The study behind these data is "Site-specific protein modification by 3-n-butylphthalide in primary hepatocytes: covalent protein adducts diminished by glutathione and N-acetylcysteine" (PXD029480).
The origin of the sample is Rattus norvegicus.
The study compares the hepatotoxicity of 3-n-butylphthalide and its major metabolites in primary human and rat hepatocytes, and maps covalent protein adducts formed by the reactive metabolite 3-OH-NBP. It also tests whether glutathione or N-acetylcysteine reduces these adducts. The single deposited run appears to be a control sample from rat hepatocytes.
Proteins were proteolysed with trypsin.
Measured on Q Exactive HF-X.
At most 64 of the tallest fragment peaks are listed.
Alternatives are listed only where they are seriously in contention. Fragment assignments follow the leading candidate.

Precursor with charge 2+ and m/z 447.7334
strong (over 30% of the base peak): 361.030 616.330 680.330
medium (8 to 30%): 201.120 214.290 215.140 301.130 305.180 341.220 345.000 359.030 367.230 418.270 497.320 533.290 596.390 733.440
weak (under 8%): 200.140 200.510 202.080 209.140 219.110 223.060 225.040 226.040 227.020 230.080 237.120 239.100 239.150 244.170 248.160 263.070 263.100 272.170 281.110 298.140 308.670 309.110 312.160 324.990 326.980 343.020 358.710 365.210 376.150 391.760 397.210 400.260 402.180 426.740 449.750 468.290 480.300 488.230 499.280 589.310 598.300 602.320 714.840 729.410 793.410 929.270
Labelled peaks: y4-NH3++ (201.120), b2 (215.140), y2 (248.160), y3 (305.180), y7-CH4SO++ (365.210), y7++ (397.210), y4-H2O (400.260), y4 (418.270), y5 (533.290), y6-CH4SO (616.330), y6 (680.330), y7-CH4SO (729.410), y7 (793.410)
Best hit: TLM[+15.9949]DLGTK
Conf.: near certain
Other possibilities: none close
Formula: C37H67N9O14S
Matched intensity: 32%
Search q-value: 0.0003
From protein: Carbamoyl-phosphate synthase [ammonia], mitochondrial (Cps1, P07756)
Location: 605-612
Organism: Rattus norvegicus
Precursor neutral mass: 893.452 Da
Stretches of unproven order: T7-K8